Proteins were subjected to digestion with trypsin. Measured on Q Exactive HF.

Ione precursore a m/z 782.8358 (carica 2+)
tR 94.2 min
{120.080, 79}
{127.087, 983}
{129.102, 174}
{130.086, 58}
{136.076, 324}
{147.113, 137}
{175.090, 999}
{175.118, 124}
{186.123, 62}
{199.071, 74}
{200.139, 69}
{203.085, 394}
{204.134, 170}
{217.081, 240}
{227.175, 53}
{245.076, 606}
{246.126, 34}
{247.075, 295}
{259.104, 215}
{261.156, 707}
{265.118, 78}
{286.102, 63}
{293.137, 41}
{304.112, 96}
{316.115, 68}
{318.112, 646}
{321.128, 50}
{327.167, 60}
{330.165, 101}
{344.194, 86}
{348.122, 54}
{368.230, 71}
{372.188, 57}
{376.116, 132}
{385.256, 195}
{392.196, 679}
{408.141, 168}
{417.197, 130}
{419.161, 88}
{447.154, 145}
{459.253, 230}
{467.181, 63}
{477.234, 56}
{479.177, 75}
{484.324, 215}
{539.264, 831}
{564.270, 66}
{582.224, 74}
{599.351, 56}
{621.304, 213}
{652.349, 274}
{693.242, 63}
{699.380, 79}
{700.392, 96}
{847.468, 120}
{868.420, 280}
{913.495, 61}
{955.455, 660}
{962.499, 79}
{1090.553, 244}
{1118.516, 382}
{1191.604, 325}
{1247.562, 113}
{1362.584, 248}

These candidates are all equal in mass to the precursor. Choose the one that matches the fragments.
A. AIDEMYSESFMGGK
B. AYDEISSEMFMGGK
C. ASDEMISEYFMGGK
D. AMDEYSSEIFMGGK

D, i.e. AMDEYSSEIFMGGK.

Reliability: confident
Identified fragments: imm(F) = 120.080, y1-H2O = 129.102, y1-NH3 = 130.086, imm(Y) = 136.076, y1 = 147.113, a2 = 175.090, y2-H2O = 186.123, SE-H2O internal = 199.071, b2 = 203.085, y2 = 204.134, SE internal = 217.081, DE internal = 245.076, MD internal = 247.075, y3 = 261.156, SSE-H2O internal = 286.102, SSE internal = 304.112, b3 = 318.112, SEI internal = 330.165, MDE internal = 376.116, y4 = 392.196, DEY internal = 408.141, SSEI internal = 417.197, a4 = 419.161, b4 = 447.154, SEIF internal = 477.234, y5 = 539.264, y6 = 652.349, y8 = 868.420, y9 = 955.455, y10 = 1118.516, y11 = 1247.562, y12 = 1362.584
Likely co-fragmented peptide: GSNITGADFTDVPLR, charge 2, m/z 781.90; its peaks: y1 = 175.118, b3 = 259.104, b4 = 372.188, y3 = 385.256, y4 = 484.324, y5 = 599.351, y7 = 847.468, y8 = 962.499, y10 = 1090.553, y11 = 1191.604